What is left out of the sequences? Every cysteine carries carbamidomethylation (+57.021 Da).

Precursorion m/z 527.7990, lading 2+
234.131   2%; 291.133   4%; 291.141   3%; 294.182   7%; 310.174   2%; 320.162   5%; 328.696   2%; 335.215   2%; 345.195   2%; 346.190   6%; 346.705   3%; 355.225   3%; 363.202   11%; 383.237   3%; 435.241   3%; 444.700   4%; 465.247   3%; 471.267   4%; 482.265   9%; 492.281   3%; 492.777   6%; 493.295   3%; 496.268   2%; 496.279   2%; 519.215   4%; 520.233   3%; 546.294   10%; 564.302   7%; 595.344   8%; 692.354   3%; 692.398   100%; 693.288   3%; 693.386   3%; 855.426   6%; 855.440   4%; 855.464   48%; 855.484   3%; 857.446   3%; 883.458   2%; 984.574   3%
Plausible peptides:
1. AKYPITAYK	99%
Modified residues: none
Formula: C51H79N11O13
Matched intensity: 65%
Backbone bonds with an ion: 6 of 8
Protein: DUF11 domain-containing protein (NEF87_004105, A0ABY6HWE5)
Position in protein: 615-623
Measured neutral mass: 1053.583 Da
Order taken from the database: T6-A7, Y8-K9
Peaks accounted for: 692.398 [y6] | 855.464 [y7] | 363.202 [b3] | 546.294 [internal PITAY] | 482.265 [y4] | 595.344 [y5] | 346.705 [y6²⁺] | 492.281 [y8²⁺] | 328.696 [b6-H2O²⁺] | 310.174 [y2] | 345.195 [b3-H2O]

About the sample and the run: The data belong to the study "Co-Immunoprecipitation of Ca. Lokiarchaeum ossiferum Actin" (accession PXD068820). Sample origin: Candidatus Lokiarchaeum ossiferum. Conditions of this sample: material: formaldehyde-crosslinked cell lysate; treatment: anti-Lokiactin antibody pull-down; extract: immunoprecipitation, on-bead digest. Proteins were subjected to digestion with trypsin. MS used: timsTOF HT.